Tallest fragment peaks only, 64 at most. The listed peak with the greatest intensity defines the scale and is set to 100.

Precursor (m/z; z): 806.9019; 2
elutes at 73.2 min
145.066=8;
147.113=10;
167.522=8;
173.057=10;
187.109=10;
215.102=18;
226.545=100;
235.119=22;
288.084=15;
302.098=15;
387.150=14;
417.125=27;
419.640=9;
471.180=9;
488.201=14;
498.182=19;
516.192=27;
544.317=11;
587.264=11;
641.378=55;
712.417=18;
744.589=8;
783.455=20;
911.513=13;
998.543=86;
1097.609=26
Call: VDGDEVSQAAPHIFK, 99%
Modifications: none
Monoisotopic mass: 1611.7893 Da
Mass error: -0.0 ppm
Peptide ends: one end was not made by the enzyme
Fragment assignments: 998.543 is y9; 641.378 is y5; 516.192 is b5; 417.125 is internal DGDE; 1097.609 is y10; 235.119 is internal PH; 783.455 is y7; 498.182 is b5-H2O; 712.417 is y6; 215.102 is b2; 302.098 is internal GDE; 288.084 is internal DGD; 488.201 is a5; 387.150 is b4; 911.513 is y8; 544.317 is y4; 147.113 is y1; 187.109 is a2; 173.057 is internal DG

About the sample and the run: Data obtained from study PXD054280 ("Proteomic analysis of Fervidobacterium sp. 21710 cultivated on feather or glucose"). Conditions of this sample: organism: Fervidobacterium sp; strain: DSM 21710; genome: CP126500. Digestion of the proteins employed trypsin. Acquisition instrument: Orbitrap Exploris 480.